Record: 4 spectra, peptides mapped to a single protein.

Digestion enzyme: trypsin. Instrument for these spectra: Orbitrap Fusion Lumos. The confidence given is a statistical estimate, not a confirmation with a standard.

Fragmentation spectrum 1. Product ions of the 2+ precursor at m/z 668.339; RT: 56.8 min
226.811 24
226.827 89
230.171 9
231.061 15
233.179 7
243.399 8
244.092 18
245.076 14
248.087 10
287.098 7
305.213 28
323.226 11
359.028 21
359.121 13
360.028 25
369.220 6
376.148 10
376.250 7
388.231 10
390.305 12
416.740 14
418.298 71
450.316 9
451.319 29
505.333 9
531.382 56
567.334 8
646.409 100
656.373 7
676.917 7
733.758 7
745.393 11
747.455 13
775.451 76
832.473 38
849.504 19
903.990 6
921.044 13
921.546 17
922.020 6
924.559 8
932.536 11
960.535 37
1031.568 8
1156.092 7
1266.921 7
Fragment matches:
mz,ion
248.09,y2 +DN
376.15,y4 +AG
418.30,b1 +(tmtpro)-L
531.38,b2 +L
646.41,b3 +D
775.45,b4 +E
832.47,b5 +G
960.54,b6 +Q
1031.57,b7 +A
231.06,y2-NH3
287.10,y3-H2O
359.12,y4-NH3
390.31,a1
747.46,a4
932.54,a6
244.09,int(AGD)
245.08,int(DE)
305.21,cleaved tag
Assignment: (tmtpro)-LLDEGQAGDN
ID confidence: 0.99

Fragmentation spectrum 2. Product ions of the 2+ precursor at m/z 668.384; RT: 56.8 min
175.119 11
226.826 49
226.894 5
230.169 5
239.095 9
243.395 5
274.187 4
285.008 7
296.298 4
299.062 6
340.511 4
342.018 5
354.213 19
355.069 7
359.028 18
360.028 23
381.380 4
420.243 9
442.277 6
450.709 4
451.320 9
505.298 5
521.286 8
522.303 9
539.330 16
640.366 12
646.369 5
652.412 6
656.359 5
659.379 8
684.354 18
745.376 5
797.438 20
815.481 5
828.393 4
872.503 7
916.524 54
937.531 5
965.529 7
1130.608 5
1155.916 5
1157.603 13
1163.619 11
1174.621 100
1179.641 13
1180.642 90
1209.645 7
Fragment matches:
mz,ion
175.12,y1 +R
274.19,y2 +V
442.28,y4 +AP
539.33,y5 +P
652.41,y6 +I
815.48,y7 +Y
916.52,y8 +T
420.24,b1 +(tmtpro)-D
521.29,b2 +T
684.35,b3 +Y
797.44,b4 +I
965.53,b6 +PA
354.21,y3-NH3
522.30,y5-NH3
656.36,a3
937.53,a6
659.38,p-H2O++
Assignment: (tmtpro)-DTYIPAPVR
ID confidence: 0.99

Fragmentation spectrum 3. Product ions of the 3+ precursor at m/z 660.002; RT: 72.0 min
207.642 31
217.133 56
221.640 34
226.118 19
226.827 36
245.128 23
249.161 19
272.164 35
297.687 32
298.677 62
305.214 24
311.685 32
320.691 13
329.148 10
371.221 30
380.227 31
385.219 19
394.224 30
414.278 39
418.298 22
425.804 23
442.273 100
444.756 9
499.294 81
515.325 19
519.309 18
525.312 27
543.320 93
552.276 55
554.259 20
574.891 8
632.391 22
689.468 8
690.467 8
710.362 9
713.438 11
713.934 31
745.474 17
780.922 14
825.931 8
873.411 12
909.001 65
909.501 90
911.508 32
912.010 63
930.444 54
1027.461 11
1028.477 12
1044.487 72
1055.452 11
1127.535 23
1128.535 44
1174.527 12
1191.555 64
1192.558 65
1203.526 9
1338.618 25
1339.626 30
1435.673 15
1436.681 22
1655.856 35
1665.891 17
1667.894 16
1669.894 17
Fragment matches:
mz,ion
329.15,y2 +FY
554.26,y4 +PQ
710.36,y5 +R
930.44,y7 +GY
1044.49,y8 +N
1191.56,y9 +F
1338.62,y10 +F
1435.67,y11 +P
442.27,b1 +(tmtpro)-H
221.64,b1++
543.32,b2 +T
272.16,b2++
320.69,b3++ +P
394.22,b4++ +F
1027.46,y8-NH3
1174.53,y9-NH3
525.31,b2-H2O
311.69,b3-H2O++
385.22,b4-H2O++
414.28,a1
515.33,a2
305.21,cleaved tag
1192.56,y9 M+1
1339.63,y10 M+1
1436.68,y11 M+1
Assignment: (tmtpro)-HTPFFNGYRPQFY
ID confidence: 0.99

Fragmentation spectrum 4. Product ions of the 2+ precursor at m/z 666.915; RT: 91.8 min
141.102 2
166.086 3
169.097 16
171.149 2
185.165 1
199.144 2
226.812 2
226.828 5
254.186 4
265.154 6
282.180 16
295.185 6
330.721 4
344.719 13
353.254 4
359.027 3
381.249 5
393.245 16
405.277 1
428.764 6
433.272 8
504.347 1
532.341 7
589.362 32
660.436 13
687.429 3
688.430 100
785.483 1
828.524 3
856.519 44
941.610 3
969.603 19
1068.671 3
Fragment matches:
mz,ion
166.09,y1 +F
265.15,y2 +V
433.27,b1 +(tmtpro)-Q
532.34,b2 +V
589.36,b3 +G
688.43,b4 +V
785.48,b5 +P
856.52,b6 +A
969.60,b7 +L
1068.67,b8 +V
405.28,a1
504.35,a2
660.44,a4
828.52,a6
941.61,a7
141.10,int(PA-CO)
169.10,int(PA)
171.15,int(VV-CO)
199.14,int(VV)
282.18,int(PAL)
381.25,int(VPAL)
Assignment: (tmtpro)-QVGVPALVVF
ID confidence: 0.99

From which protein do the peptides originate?
Elongation factor Tu (tuf, Q6MJ00).

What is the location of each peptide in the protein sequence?
QVGVPALVVF (125-134), DTYIPAPVR (199-207), LLDEGQAGDN (267-276), HTPFFNGYRPQFY (322-334).

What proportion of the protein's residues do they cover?
42 of the 396 residues, or 11%.